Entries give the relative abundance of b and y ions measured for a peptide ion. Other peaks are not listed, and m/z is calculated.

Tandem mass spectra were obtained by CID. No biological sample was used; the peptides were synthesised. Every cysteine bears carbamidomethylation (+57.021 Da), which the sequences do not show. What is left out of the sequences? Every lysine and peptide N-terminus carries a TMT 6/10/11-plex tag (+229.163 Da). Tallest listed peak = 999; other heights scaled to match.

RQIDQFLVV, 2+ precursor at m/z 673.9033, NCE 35
```
	217.155 | 20 y2
	371.724 | 360 b4++
	386.271 | 20 b1
	435.753 | 130 b5++
	509.288 | 290 b6++
	514.330 | 10 b2
	565.830 | 999 b7++
	605.366 | 50 y5
	615.364 | 769 b8++
	627.414 | 40 b3
	742.441 | 380 b4
	870.500 | 40 b5
	1017.568 | 70 b6
	1130.652 | 110 b7
```

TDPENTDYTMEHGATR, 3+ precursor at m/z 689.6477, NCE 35
```
	271.146 | 100 y5++
	276.167 | 40 y2
	331.218 | 40 b1
	335.667 | 30 y6++
	347.204 | 30 y3
	401.187 | 100 y7++
	404.225 | 430 y4
	446.245 | 999 b2
	451.711 | 190 y8++
	533.243 | 460 y9++
	541.284 | 529 y5
	543.298 | 100 b3
	590.756 | 90 y10++
	641.280 | 190 y11++
	670.327 | 470 y6
	672.340 | 759 b4
	698.302 | 30 y12++
	762.823 | 110 y13++
	786.383 | 270 b5
	801.367 | 490 y7
	811.349 | 979 y14++
	832.359 | 220 b12++
	860.870 | 70 b13++
	868.863 | 20 y15++
	887.431 | 110 b6
	896.388 | 90 b14++
	902.415 | 509 y8
	946.912 | 110 b15++
	1002.458 | 699 b7
	1065.478 | 160 y9
	1165.521 | 150 b8
	1180.505 | 100 y10
	1266.569 | 80 b9
	1281.553 | 30 y11
	1395.596 | 10 y12
	1397.609 | 20 b10
	1526.652 | 70 b11
```

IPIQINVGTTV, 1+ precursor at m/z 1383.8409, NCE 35
```
	440.307 | 20 b2
	553.391 | 120 b3
	590.314 | 30 y6
	681.450 | 370 b4
	703.398 | 20 y7
	794.534 | 480 b5
	831.457 | 20 y8
	908.577 | 789 b6
	1007.645 | 999 b7
	1041.594 | 460 y10
	1064.667 | 280 b8
	1165.714 | 509 b9
	1266.762 | 460 b10
```

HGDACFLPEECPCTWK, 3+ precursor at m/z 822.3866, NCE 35
```
	305.661 | 10 b4++
	367.229 | 10 b1
	376.276 | 120 y1
	385.676 | 50 b5++
	459.210 | 150 b6++
	460.747 | 250 y5++
	515.753 | 270 b7++
	539.278 | 30 b3
	540.762 | 110 y6++
	562.355 | 180 y2
	564.279 | 20 b8++
	605.283 | 20 y7++
	610.315 | 30 b4
	628.800 | 40 b9++
	663.403 | 130 y3
	693.321 | 170 b10++
	718.331 | 999 y9++
	770.345 | 60 b5
	773.337 | 470 b11++
	774.873 | 180 y10++
	901.879 | 70 b13++
	917.414 | 120 b6
	920.486 | 649 y5
	952.402 | 80 b14++
	1030.498 | 859 b7
	1045.442 | 50 b15++
	1080.517 | 140 y6
	1209.559 | 30 y7
	1256.593 | 40 b9
	1338.602 | 10 y8
	1385.636 | 50 b10
	1435.655 | 140 y9
	1545.666 | 70 b11
```

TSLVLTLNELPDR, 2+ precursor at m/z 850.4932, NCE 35
```
	290.146 | 30 y2
	331.218 | 130 b1
	387.199 | 220 y3
	418.250 | 300 b2
	500.283 | 749 y4
	531.334 | 699 b3
	629.325 | 120 y5
	630.402 | 999 b4
	685.388 | 10 y12++
	743.486 | 889 b5
	856.452 | 60 y7
	957.618 | 809 b7
	1070.584 | 989 y9
	1071.661 | 450 b8
	1169.652 | 519 y10
	1200.704 | 779 b9
	1282.737 | 190 y11
	1313.788 | 529 b10
	1369.769 | 410 y12
	1525.867 | 290 b12
```

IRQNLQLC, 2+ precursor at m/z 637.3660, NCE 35
```
	292.133 | 80 y2
	343.254 | 50 b1
	371.232 | 30 b4++
	420.191 | 20 y3
	427.774 | 30 b5++
	466.243 | 30 y7++
	491.803 | 999 b6++
	499.355 | 60 b2
	533.275 | 50 y4
	548.345 | 859 b7++
	627.414 | 70 b3
	647.318 | 140 y5
	741.457 | 40 b4
	854.541 | 70 b5
	931.478 | 80 y7
	982.600 | 190 b6
	1095.684 | 100 b7
```

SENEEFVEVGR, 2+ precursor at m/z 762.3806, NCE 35
```
	232.140 | 30 y2
	317.202 | 130 b1
	331.209 | 569 y3
	418.219 | 110 y7++
	446.245 | 290 b2
	460.251 | 190 y4
	559.320 | 120 y5
	560.288 | 210 b3
	689.330 | 509 b4
	706.388 | 619 y6
	818.373 | 929 b5
	835.431 | 440 y7
	964.473 | 170 y8
	965.441 | 769 b6
	1064.510 | 470 b7
	1078.516 | 460 y9
	1193.552 | 999 b8
	1207.559 | 190 y10
	1292.621 | 170 b9
	1349.642 | 270 b10
```

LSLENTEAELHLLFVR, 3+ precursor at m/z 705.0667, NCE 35
```
	274.187 | 30 y2
	343.254 | 50 b1
	392.745 | 200 y6++
	421.256 | 340 y3
	430.286 | 70 b2
	449.287 | 170 y7++
	513.808 | 50 y8++
	534.340 | 619 y4
	543.370 | 110 b3
	549.327 | 340 y9++
	613.848 | 40 y10++
	647.424 | 709 y5
	664.372 | 80 y11++
	672.413 | 370 b4
	721.394 | 60 y12++
	733.888 | 410 b11++
	784.483 | 999 y6
	785.915 | 340 y13++
	786.456 | 330 b5
	790.430 | 579 b12++
	842.457 | 20 y14++
	846.972 | 420 b13++
	885.973 | 70 y15++
	887.504 | 150 b6
	897.567 | 330 y7
	920.506 | 170 b14++
	970.041 | 170 b15++
	1016.546 | 310 b7
	1026.609 | 220 y8
	1087.583 | 110 b8
	1097.647 | 220 y9
	1216.626 | 280 b9
	1226.689 | 70 y10
	1327.737 | 10 y11
	1329.710 | 260 b10
```

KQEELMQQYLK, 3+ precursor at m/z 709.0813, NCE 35
```
	294.218 | 20 b1++
	358.247 | 30 b2++
	376.276 | 410 y1
	422.768 | 140 b3++
	454.774 | 10 y5++
	487.290 | 400 b4++
	489.360 | 490 y2
	520.294 | 20 y6++
	543.832 | 509 b5++
	576.836 | 10 y7++
	587.428 | 50 b1
	609.352 | 450 b6++
	652.423 | 589 y3
	673.381 | 619 b7++
	715.487 | 60 b2
	737.410 | 999 b8++
	780.482 | 310 y4
	818.942 | 529 b9++
	844.529 | 30 b3
	875.484 | 180 b10++
	908.540 | 150 y5
	973.572 | 40 b4
	1039.581 | 100 y6
	1086.656 | 70 b5
	1152.665 | 50 y7
	1217.696 | 90 b6
	1281.707 | 40 y8
	1345.755 | 40 b7
```